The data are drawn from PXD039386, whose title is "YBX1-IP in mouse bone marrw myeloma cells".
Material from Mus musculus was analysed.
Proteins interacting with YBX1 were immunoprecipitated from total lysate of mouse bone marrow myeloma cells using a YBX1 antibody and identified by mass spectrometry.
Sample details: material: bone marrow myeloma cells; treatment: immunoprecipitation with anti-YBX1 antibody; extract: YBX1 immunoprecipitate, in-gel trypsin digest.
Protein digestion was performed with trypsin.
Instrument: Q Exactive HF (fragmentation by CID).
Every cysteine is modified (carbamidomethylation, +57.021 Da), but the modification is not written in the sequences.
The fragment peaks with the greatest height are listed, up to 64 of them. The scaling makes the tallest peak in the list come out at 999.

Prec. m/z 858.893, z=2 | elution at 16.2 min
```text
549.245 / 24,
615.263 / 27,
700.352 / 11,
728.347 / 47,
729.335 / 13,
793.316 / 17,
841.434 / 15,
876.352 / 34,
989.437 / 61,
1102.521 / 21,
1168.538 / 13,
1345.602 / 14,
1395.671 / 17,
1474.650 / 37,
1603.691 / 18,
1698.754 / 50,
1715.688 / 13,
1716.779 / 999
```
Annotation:
989.437 → y7
1345.602 → y10 +LQD
1474.650 → y11 +E
1603.691 → y12 +E
728.347 → b6
700.352 → a6
1716.779 → precursor
Plausible peptides:
- LEELQDEYDFKCK	highly likely, 90%
Modifications: only the fixed ones; Chemical formula: C75H113N17O27S; Matched intensity: 83%; Backbone bonds with an ion: 4 of 12; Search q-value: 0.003; Source protein: Signal transducer and activator of transcription 1 (Stat1, P42225); Protein positions: 163-175